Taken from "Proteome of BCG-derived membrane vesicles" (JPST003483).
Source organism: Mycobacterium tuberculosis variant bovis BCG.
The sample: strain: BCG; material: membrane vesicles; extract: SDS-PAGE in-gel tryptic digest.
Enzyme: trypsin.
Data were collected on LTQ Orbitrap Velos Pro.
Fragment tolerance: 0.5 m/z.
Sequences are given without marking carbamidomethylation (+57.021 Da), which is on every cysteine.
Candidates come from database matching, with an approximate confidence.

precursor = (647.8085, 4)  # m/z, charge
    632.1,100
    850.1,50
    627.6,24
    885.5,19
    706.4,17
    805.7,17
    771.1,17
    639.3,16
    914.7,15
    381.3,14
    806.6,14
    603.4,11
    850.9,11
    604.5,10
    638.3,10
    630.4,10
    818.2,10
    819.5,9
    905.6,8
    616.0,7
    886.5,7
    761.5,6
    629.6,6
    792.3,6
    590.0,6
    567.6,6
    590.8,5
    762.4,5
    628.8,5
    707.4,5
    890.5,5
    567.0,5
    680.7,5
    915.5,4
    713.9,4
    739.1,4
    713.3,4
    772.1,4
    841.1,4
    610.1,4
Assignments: y6 761.5; y6++ 381.3; y12++ 713.3; y13++ 771.1; y15++ 850.1; y16++ 885.5; b6 706.4; b7 819.5; b8 890.5; b17++ 914.7; b17-H2O++ 905.6; b22+++ or y22-H2O+++ 805.7; b6 M+1 707.4
ID: RLTTSM(+15.99)LASADM(+15.99)AHATHPNYPDR
Certainty: probable
Mods: oxidation on M6 and oxidation on M12; Monoisotopic mass: 2587.1908 Da; Mass error: +5.5 ppm; Backbone bonds with an ion: 6 of 22; From protein: Probable M18 family aminopeptidase 2 (apeB, P9WHT1); Organism: Mycobacterium tuberculosis; Order taken from the database: R1-M6, S9-A10, M12-H17, P18-R23